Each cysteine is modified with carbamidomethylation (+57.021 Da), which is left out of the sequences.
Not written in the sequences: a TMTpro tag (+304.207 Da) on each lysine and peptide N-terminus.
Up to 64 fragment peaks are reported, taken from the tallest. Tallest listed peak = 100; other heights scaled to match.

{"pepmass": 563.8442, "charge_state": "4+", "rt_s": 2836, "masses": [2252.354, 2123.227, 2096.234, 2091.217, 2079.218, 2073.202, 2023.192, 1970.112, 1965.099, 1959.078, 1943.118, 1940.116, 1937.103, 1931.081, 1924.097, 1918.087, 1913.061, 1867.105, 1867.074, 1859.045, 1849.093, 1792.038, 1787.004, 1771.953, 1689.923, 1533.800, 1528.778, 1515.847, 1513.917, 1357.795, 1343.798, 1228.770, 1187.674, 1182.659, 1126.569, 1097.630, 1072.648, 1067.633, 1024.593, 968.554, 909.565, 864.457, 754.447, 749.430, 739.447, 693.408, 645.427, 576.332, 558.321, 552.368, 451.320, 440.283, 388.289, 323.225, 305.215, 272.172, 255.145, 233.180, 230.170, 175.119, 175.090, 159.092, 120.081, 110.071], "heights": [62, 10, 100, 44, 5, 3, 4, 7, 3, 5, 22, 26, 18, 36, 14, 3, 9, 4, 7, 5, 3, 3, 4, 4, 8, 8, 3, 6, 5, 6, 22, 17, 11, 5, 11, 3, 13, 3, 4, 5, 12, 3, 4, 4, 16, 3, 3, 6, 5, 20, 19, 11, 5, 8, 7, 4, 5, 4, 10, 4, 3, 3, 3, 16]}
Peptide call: KGN[Deamidated]DGKPGLSLPR (85%)
Elemental formula: C81[13C]21H173N21[15N]6O28
Precursor mass error: +0.3 ppm
Intensity explained: 23%
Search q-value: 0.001
Protein: Cortactin-binding protein 2 (Cttnbp2, Q2IBD4)
Neutral mass: 2251.348 Da
Interpreted peaks: y(1) 175.119 | y(2)-17 255.145 | y(2) 272.172 | intact tag 305.215 | y(7) 739.447 | b(3) 909.565 | b(4) 1024.593 | y(9) 1228.770 | y(10) 1343.798 | b(6) 1513.917 | y(12) 1515.847 | precursor 2252.354

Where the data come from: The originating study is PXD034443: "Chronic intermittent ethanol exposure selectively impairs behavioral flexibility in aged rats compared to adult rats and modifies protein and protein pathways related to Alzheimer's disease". Organism of origin: Rattus norvegicus. Experimental condition: material: hippocampus; time: young adult (8 weeks old at start); tmt mix: ethanol gavage and water gavage rats; fraction: 13. Protease for the digest: trypsin. Spectra from Q Exactive HF.